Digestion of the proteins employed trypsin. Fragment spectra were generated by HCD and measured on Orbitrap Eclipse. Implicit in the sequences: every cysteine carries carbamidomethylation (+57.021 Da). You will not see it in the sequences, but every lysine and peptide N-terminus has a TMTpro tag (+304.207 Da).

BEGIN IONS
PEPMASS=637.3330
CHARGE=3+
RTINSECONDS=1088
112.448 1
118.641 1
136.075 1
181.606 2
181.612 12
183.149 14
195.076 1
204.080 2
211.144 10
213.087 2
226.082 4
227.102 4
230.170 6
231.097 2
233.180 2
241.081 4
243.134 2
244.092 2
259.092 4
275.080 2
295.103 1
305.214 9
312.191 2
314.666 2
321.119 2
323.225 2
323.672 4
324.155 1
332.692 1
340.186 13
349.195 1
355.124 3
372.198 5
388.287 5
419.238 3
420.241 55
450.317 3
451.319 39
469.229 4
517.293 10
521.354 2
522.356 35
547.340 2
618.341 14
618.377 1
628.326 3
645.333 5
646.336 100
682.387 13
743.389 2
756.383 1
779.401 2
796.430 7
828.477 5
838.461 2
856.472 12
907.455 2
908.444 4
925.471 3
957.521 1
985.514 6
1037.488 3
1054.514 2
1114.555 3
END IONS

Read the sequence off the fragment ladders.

With a charge of 3+, the precursor at m/z 637.3330 amounts to 1908.977 Da as a neutral molecule.

Start at 19.018 (water plus a proton) and follow the y series from the C-terminus:
y1 451.319: +432.301 = K(+304.21)
y2 522.356: +71.037 = A
y3 682.387: +160.031 = C(+57.02)
y4 796.430: +114.043 = N
y5 925.471: +129.041 = E
y6 1054.514: +129.043 = E
Last y ion to whole peptide (MH+): 855.47 = a gap, not read here

b series, reading in from the N-terminus, initial value a proton (1.007):
b1 420.241: +419.234 = D with the terminal +304.21
b2 517.293: +97.052 = P
b3 646.336: +129.043 = E
b4 743.389: +97.053 = P
b5 856.472: +113.083 = L/I
b6 985.514: +129.042 = E
b7 1114.555: +129.041 = E

The matched sequence, DPEPLEENCAK, has a theoretical mass of 1908.975 Da. The masses do not tell L from I, so that choice is not read from the ladders.

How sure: 99%
Peak labels: 646.336: b3, 420.241: b1, 451.319: y1, 522.356: y2, 183.149: PL-CO internal, 618.341: a3, 682.387: y3, 340.186: EPL internal, 856.472: b5, 517.293: b2, 211.144: PL internal, 305.214: cleaved tag, 796.430: y4, 985.514: b6, 828.477: a5, 227.102: PE internal, 259.092: EE internal, 469.229: EPLE internal, 226.082: EN-H2O internal, 908.444: y5-NH3, 241.081: EE-H2O internal, 628.326: b3-H2O, 925.471: y5, 1037.488: y6-NH3, 1114.555: b7, 743.389: b4, 1054.514: y6, 243.134: LE internal, 779.401: y4-NH3, 275.080: NC internal, 838.461: b5-H2O, 231.097: EE-CO internal, 907.455: y5-H2O, 244.092: EN internal, 324.155: PEP internal, 957.521: a6